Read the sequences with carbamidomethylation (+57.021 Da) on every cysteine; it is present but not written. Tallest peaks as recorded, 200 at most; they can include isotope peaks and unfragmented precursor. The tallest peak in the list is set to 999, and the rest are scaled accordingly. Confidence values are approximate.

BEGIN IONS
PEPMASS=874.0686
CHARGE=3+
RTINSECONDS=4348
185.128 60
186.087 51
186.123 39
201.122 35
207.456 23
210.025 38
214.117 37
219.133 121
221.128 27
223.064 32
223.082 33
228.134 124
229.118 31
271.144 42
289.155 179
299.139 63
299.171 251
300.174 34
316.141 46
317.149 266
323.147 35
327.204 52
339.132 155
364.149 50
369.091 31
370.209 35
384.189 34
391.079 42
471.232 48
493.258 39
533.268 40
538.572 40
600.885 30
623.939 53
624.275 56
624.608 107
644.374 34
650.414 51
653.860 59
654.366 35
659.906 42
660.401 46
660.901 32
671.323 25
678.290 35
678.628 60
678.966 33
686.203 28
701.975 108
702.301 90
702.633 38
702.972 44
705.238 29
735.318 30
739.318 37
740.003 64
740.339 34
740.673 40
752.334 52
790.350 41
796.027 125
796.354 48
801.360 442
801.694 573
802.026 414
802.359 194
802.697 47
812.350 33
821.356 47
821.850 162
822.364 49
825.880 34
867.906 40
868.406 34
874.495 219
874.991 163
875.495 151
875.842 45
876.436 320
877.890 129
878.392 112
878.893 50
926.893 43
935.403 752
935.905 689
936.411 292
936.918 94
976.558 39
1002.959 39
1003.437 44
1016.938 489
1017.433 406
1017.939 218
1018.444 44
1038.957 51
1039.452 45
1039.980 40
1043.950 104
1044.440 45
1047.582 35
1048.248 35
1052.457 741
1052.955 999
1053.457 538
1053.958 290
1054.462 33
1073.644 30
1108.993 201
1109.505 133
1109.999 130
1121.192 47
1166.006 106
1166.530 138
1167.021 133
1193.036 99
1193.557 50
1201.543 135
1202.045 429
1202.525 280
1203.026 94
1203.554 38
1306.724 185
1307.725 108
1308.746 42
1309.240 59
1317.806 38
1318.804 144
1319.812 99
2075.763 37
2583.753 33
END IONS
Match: ANHGLSGDARDEAN[-17.0265]SYLDYAINALS - 50%
Peak labels: 219.133 = y(2), 186.087 = b(2), 323.147 = b(3), 493.258 = b(5), 752.334 = b(8), 821.356 = b(16)(2+), 877.890 = b(17)(2+), 935.403 = b(18)(2+), 1016.938 = b(19)(2+), 1052.457 = b(20)(2+), 1108.993 = b(21)(2+), 1166.006 = b(22)(2+), 1201.543 = b(23)(2+), 201.122 = y(2)-H2O, 735.318 = b(8)-NH3, 812.350 = b(16)-H2O(2+), 926.893 = b(18)-NH3(2+), 1043.950 = b(20)-NH3(2+), 1193.036 = b(23)-NH3(2+), 299.171 = int. AIN, 370.209 = int. AINA, 300.174 = int. AIN iso1, 878.392 = b(17)(2+) iso1, 878.893 = b(17)(2+) iso2, 935.905 = b(18)(2+) iso1, 936.411 = b(18)(2+) iso2, 936.918 = b(18)(2+) iso3, 1017.433 = b(19)(2+) iso1, 1017.939 = b(19)(2+) iso2, 1018.444 = b(19)(2+) iso3, 1052.955 = b(20)(2+) iso1, 1053.457 = b(20)(2+) iso2, 1053.958 = b(20)(2+) iso3

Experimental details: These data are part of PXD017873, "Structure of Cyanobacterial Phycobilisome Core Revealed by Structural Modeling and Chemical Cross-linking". Species: Synechocystis sp. PCC 6803 substr. GT-S. Sample conditions: treatment: BS3 chemical cross-linking. enzyme=trypsin. Recorded on Q Exactive HF.